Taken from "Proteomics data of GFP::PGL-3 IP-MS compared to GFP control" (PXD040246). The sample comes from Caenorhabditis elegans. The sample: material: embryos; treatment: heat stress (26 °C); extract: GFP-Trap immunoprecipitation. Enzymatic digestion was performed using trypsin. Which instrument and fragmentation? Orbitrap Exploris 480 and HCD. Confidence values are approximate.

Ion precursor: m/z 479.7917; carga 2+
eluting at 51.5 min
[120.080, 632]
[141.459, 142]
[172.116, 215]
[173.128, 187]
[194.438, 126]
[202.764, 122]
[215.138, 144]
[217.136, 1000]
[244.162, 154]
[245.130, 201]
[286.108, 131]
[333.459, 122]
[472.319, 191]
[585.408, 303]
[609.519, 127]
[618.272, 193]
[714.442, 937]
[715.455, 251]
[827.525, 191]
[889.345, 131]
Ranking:
#1 MIEILALR: 0.98
PTMs: none
Molecular formula: C43H79N11O11S
Calculated monoisotopic mass: 957.5681 Da
Precursor mass error: +0.8 ppm
Matched intensity: 46%
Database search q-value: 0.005
Order not shown by the fragments: E3-I4, L5-R8
Peak assignments: a2 217.136; b2 245.130; y4 472.319; y6 714.442; y7 827.525